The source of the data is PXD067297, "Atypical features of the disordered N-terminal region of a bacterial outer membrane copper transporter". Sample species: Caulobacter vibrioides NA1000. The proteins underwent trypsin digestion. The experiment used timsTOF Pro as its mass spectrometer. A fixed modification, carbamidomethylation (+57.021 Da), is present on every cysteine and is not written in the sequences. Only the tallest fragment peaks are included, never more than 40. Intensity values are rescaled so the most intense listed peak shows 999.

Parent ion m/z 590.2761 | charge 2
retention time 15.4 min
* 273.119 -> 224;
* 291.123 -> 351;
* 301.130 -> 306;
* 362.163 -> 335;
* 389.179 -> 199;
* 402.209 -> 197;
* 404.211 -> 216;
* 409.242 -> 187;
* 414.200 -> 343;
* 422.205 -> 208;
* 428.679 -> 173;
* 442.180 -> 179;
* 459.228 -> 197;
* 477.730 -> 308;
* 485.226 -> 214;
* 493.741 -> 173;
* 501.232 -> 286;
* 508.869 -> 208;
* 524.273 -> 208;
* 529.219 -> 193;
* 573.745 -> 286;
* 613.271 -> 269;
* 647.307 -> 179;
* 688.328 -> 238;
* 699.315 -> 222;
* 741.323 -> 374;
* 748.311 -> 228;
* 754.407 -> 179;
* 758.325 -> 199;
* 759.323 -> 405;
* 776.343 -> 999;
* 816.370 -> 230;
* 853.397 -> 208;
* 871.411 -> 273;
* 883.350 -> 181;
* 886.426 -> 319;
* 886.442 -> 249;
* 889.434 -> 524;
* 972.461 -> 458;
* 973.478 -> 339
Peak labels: y4+ (404.21); b7+ (647.31); b8+ +E (776.34); b9+ +I (889.43); y3-H2O+ (273.12); b4-H2O+ (414.20); b5-H2O+ (501.23); b8-H2O+ (758.33); b8-NH3+ (759.32); b9-H2O+ (871.41); b10-H2O+ (972.46)
Ranking:
#1 TTTQSAGEITGN (tentative, 60%)
Neutral mass: 1178.538 Da